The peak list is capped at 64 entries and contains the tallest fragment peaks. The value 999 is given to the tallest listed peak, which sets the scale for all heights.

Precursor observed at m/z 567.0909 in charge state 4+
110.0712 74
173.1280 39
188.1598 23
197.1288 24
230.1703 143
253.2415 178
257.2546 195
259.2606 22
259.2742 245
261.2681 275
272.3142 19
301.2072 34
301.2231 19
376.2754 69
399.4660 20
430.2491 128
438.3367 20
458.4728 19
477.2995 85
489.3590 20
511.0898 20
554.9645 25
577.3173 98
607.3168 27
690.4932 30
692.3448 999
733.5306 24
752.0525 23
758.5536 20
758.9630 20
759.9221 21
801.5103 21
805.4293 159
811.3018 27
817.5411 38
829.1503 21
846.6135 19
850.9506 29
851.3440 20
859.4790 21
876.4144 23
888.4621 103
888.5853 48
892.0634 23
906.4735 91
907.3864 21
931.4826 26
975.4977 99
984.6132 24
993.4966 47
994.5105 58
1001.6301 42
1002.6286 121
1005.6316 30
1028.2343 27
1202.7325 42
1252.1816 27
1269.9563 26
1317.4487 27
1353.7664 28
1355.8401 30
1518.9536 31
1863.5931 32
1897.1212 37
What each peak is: y_1 +K[TMT6plex] 376.2754, y_2 +K[TMT6plex] 733.5306, y_3 +L 846.6135, b_1 +[TMT6plex]-A 301.2072, b_2 +E 430.2491, b_3 +F 577.3173, b_4 +D 692.3448, b_5 +L 805.4293, b_6 +T 906.4735, b_7 +S 993.4966, b_6-H2O 888.4621, b_7-H2O 975.4977, cleaved tag 230.1703
Top candidate: [TMT6plex]-AEFDLTSLNAQLK[TMT6plex]K[TMT6plex]
Probability: 99%
Calculated mass: 2264.3349 Da
Mass error: -0.2 ppm
Precursor neutral mass: 2264.334 Da

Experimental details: Material from Mytilus galloprovincialis was analysed. Sample conditions: run type: fraction series; material: gills; mixed conditions: control, solvent control (acetone) and TDCPP 10 µg/L at 7 and 28 days; extract: high pH reversed-phase peptide fraction; fraction: fraction 6. Digest: trypsin. Instrument = LTQ Orbitrap Elite.